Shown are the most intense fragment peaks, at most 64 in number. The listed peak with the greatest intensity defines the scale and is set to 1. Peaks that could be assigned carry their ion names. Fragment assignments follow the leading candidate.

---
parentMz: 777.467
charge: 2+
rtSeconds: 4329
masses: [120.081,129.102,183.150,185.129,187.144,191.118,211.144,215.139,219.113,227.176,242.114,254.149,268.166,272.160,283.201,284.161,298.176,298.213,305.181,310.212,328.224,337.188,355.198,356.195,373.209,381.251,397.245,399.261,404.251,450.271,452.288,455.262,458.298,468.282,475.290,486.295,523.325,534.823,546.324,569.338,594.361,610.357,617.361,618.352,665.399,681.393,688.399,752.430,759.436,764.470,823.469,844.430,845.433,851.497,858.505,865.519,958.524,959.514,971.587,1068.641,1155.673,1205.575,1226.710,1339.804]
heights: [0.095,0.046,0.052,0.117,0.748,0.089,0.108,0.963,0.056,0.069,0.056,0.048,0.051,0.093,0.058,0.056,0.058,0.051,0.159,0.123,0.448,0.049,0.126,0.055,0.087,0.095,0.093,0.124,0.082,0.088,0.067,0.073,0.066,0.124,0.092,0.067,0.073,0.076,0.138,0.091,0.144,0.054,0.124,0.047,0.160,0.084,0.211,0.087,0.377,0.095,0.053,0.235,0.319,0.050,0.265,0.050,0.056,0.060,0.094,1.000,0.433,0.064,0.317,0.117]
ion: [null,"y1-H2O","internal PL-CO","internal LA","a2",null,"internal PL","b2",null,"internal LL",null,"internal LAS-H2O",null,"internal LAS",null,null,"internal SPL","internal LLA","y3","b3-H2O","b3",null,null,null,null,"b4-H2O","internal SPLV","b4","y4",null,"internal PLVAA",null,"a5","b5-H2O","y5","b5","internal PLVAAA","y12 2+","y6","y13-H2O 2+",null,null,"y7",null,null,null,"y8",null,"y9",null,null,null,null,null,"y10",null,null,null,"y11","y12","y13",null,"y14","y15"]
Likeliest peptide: TLLASPLVAAAAAVTGK (confidence 0.70); or TILASPLVAAAAAVTGK (confidence 0.25)
Mass alone cannot separate the I and L versions.
Observed mass: 1552.919 Da

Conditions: Sample origin: Maribacter sp. MAR_2009_72. Sample conditions: strain: MAR_2009_72 (DSM 29384); material: cells; medium: HaHa_100V with 0.3 g/L casamino acids; treatment: galactose; dose: 2 g/L; time: harvest at OD600 0.25. Protease for the digest: trypsin. Run on Q Exactive HF, fragmented with HCD.